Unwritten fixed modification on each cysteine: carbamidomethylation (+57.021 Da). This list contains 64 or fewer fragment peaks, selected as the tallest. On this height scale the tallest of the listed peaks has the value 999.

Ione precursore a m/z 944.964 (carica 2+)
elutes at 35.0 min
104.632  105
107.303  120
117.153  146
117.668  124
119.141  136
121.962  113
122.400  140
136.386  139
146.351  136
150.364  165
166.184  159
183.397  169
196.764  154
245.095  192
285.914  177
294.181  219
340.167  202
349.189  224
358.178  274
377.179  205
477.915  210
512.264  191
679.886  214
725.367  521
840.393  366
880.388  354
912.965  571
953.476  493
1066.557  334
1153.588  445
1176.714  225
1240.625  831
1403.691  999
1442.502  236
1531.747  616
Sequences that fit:
1. M[Oxidation]PIQYSSIIDEHNAVR	95%
2. MP[Oxidation]IQYSSIIDEHNAVR	5%
Localization is not certain.
Theoretical neutral mass: 1887.9149 Da | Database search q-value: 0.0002 | Source protein: Aminomethyltransferase (gcvT, A0A246ET92) | Protein positions: 27-42 | Species: Prevotella intermedia | Termini: one end was not made by the enzyme | Stretches of unproven order: M1-P2, E11-R16
Matched peaks, taking the likeliest candidate: {"y6": 725.367, "y7": 840.393, "y8": 953.476, "y9": 1066.557, "y10": 1153.588, "y11": 1240.625, "y12": 1403.691, "y13": 1531.747, "b2": 245.095, "b3": 358.178, "b3-64": 294.181, "b3-18": 340.167, "precursor-64^2": 912.965}

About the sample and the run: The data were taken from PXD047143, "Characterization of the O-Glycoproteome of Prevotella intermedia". Species of origin: Prevotella intermedia ATCC 25611 = DSM 20706. The sample: strain: ATCC 25611. The protease used was trypsin. Note that the instrument was Orbitrap Fusion Lumos.